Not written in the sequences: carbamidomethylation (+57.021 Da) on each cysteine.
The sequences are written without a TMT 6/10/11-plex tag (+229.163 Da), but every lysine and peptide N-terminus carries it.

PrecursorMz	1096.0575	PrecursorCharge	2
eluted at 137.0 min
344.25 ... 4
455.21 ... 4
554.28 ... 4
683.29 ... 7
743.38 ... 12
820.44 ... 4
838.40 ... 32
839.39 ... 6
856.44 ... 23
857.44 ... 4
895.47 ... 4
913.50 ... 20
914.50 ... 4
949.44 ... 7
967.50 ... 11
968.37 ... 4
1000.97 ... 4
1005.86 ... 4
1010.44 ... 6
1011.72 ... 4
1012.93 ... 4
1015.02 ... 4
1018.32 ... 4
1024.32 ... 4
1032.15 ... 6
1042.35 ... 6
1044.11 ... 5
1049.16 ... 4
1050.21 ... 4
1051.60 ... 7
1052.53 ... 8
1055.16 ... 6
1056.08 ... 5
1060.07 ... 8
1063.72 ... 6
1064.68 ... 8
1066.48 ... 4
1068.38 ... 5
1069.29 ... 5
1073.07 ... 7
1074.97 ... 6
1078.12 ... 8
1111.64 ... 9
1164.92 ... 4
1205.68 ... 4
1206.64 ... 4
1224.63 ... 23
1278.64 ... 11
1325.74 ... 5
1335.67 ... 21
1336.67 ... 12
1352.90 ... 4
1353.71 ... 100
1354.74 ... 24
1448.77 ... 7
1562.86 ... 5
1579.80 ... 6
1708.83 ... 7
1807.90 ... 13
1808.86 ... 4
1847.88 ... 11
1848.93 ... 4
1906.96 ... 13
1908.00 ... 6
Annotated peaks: 344.25: b1+, 743.38: b5+, 820.44: y7-H2O+, 838.40: y7+, 856.44: b6+, 857.44: b6+ isotope, 895.47: b7-H2O+, 913.50: b7+, 914.50: b7+ isotope, 949.44: y8-H2O+, 967.50: y8+, 968.37: y8+ isotope, 1010.44: b8+, 1111.64: b9+, 1224.63: b10+, 1278.64: y11+, 1325.74: a11+, 1335.67: y12+, 1353.71: b11+, 1354.74: b11+ isotope, 1448.77: y13+, 1579.80: b13+, 1708.83: b14+, 1807.90: b15+, 1808.86: b15+ isotope, 1847.88: y17+, 1848.93: y17+ isotope, 1906.96: b16+, 1908.00: b16+ isotope
Assignment: NPSTNLGPTLEPEEVVEH
Reliability: 99%
Lower-ranked matches: none in contention
Precursor error: -0.1 ppm | Matched intensity: 68% | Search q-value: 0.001 | From protein: Estradiol 17-beta-dehydrogenase 11 (Hsd17b11, Q9EQ06) | Protein positions: 228-245 | Observed mass: 2190.100 Da | Order not fixed by the main ion series: P2-N5, P12-E13, E17-H18

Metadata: This sample is of Mus musculus origin. The study tests whether alternative complement pathway factor B (Cfb) is needed for sub-RPE deposit formation in Efemp1 R345W knock-in mice, a model with features of age-related macular degeneration. Eye proteomes from aged mice of different genotypes were compared by TMT11 multiplexed quantitative proteomics. All runs are fractions of one pooled labelled sample. Protease: trypsin. Acquisition details: instrument Orbitrap Fusion Lumos, fragmentation CID. Fragment tolerance: 0.5 m/z.